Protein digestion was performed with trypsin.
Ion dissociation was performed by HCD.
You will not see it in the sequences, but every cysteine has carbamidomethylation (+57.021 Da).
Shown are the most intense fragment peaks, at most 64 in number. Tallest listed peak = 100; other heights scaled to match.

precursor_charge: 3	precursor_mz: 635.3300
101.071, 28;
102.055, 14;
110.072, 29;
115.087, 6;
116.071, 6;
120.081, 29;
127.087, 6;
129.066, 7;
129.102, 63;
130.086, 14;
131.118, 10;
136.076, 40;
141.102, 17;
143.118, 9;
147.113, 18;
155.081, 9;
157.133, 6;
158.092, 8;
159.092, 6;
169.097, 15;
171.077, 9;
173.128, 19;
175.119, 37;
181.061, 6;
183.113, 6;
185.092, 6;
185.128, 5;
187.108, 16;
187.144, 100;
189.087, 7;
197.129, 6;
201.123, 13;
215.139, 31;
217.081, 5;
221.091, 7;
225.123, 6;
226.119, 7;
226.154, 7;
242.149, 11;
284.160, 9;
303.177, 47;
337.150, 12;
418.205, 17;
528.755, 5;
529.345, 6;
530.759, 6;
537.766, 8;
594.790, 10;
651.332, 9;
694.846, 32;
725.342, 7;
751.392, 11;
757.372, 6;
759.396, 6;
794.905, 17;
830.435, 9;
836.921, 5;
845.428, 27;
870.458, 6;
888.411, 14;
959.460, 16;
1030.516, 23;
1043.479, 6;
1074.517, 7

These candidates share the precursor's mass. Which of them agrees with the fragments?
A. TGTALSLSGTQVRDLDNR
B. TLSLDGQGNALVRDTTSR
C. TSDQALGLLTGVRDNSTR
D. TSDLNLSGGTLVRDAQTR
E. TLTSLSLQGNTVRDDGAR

E = TLTSLSLQGNTVRDDGAR.

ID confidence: 99%
Fragment annotation:
mz,ion
101.071,imm(Q)
158.092,y1-NH3
175.119,y1
187.144,a2
197.129,b2-H2O
215.139,b2
303.177,y3
418.205,y4
530.759,y10++
594.790,y11++
651.332,y12++
694.846,y13++
751.392,y14++
794.905,y15++
836.921,y16-NH3++
845.428,y16++
1043.479,y10-NH3